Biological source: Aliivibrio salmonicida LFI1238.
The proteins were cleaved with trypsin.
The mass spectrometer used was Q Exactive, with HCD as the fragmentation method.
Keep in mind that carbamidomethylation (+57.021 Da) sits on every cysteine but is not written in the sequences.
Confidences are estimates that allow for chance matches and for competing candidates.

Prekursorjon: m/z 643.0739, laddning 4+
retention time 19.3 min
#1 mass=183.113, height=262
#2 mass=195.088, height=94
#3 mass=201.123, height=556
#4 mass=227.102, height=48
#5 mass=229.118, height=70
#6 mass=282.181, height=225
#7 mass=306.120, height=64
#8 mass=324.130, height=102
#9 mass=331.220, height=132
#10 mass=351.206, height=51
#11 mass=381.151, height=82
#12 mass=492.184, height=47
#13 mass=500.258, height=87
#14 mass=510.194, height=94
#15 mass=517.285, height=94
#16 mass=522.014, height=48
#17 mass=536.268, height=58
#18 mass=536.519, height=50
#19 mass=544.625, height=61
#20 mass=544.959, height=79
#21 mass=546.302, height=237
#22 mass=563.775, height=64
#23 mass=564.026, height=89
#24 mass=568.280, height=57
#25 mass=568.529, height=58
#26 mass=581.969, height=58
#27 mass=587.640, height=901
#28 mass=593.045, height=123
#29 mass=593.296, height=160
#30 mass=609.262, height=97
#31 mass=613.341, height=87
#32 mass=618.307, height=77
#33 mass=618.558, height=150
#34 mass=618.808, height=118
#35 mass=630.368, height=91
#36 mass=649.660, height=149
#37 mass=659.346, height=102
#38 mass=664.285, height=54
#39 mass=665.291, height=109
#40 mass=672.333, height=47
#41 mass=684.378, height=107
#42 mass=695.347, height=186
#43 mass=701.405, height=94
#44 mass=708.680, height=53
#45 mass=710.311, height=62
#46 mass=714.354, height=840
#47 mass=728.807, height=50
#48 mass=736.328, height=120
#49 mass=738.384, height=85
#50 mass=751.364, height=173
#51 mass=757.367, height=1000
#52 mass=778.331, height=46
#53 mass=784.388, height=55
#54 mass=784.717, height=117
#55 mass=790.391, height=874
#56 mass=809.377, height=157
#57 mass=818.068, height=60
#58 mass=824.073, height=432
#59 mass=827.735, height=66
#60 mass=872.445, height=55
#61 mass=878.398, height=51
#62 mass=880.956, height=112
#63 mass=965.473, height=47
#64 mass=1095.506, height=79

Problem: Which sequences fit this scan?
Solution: {"VTVEGHADERGTPEYNIALGERR": "99%"}

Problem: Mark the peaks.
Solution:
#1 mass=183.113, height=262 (b2-H2O)
#2 mass=195.088, height=94 (internal GH)
#3 mass=201.123, height=556 (b2)
#4 mass=227.102, height=48 (internal PE)
#5 mass=229.118, height=70 (internal VE)
#6 mass=282.181, height=225 (b3-H2O)
#7 mass=306.120, height=64 (internal EGH-H2O)
#8 mass=324.130, height=102 (internal EGH)
#9 mass=331.220, height=132 (y2)
#10 mass=351.206, height=51 (y6++)
#11 mass=381.151, height=82 (internal GHAD)
#12 mass=492.184, height=47 (none)
#13 mass=500.258, height=87 (y4-NH3)
#14 mass=510.194, height=94 (none)
#15 mass=517.285, height=94 (y4)
#16 mass=522.014, height=48 (none)
#17 mass=536.268, height=58 (none)
#18 mass=536.519, height=50 (none)
#19 mass=544.625, height=61 (y14+++)
#20 mass=544.959, height=79 (y14+++ iso1)
#21 mass=546.302, height=237 (y9++)
#22 mass=563.775, height=64 (none)
#23 mass=564.026, height=89 (none)
#24 mass=568.280, height=57 (y20++++)
#25 mass=568.529, height=58 (y20++++ iso1)
#26 mass=581.969, height=58 (none)
#27 mass=587.640, height=901 (y15+++)
#28 mass=593.045, height=123 (y21++++)
#29 mass=593.296, height=160 (y21++++ iso1)
#30 mass=609.262, height=97 (none)
#31 mass=613.341, height=87 (y5-NH3)
#32 mass=618.307, height=77 (y22++++)
#33 mass=618.558, height=150 (y22++++ iso1)
#34 mass=618.808, height=118 (y22++++ iso2)
#35 mass=630.368, height=91 (y5)
#36 mass=649.660, height=149 (y17+++)
#37 mass=659.346, height=102 (y11++)
#38 mass=664.285, height=54 (none)
#39 mass=665.291, height=109 (none)
#40 mass=672.333, height=47 (none)
#41 mass=684.378, height=107 (y6-NH3)
#42 mass=695.347, height=186 (y18+++)
#43 mass=701.405, height=94 (y6)
#44 mass=708.680, height=53 (none)
#45 mass=710.311, height=62 (none)
#46 mass=714.354, height=840 (y19+++)
#47 mass=728.807, height=50 (none)
#48 mass=736.328, height=120 (none)
#49 mass=738.384, height=85 (y13++)
#50 mass=751.364, height=173 (none)
#51 mass=757.367, height=1000 (y20+++)
#52 mass=778.331, height=46 (none)
#53 mass=784.388, height=55 (none)
#54 mass=784.717, height=117 (none)
#55 mass=790.391, height=874 (y21+++)
#56 mass=809.377, height=157 (b8)
#57 mass=818.068, height=60 (none)
#58 mass=824.073, height=432 (y22+++)
#59 mass=827.735, height=66 (none)
#60 mass=872.445, height=55 (y15-NH3++)
#61 mass=878.398, height=51 (b16++)
#62 mass=880.956, height=112 (y15++)
#63 mass=965.473, height=47 (y17-NH3++)
#64 mass=1095.506, height=79 (none)